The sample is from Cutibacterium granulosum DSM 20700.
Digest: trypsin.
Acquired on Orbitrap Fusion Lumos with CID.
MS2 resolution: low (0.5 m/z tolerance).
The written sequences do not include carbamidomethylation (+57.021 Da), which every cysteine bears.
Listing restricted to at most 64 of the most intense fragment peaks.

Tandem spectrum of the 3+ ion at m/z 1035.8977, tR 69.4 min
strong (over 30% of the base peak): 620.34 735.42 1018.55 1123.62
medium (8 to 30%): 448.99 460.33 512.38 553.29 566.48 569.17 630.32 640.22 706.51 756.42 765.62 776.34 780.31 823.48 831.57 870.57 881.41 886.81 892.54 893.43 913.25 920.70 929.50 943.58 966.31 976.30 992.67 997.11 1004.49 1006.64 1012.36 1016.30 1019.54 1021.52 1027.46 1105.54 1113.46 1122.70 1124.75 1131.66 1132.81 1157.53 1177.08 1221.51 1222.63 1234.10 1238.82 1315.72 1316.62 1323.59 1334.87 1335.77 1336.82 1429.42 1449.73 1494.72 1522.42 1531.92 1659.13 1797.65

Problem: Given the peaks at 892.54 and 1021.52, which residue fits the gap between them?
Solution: Taking the difference yields 128.98, in agreement with glutamate (E), residue mass 129.04.

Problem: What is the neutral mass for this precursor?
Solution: 3104.671 Da, calculated as (m/z − 1.00728) × 3.

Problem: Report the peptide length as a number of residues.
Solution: It has 29 residues.

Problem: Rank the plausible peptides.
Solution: RLHGIENVLVTLGGAGALLVTEHDAWHAR
Match confidence: high

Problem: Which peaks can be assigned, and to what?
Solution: y5+ (640.22); y7+ (892.54); y8+ (1021.52); y9+ (1122.70); y10+ (1221.51); y11+ (1334.87); y17++ (881.41); b6+ (706.51); b8++ (460.33); b10+ (1131.66); b10++ (566.48); b17+ (1659.13); b18++ (886.81); b20++ (992.67); b24++ (1234.10); y8-NH3+ (1004.49); y9-NH3+ (1105.54); y11+ isotope (1335.77)

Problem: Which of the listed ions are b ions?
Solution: b6, b8, b10, b17, b18, b20 and b24.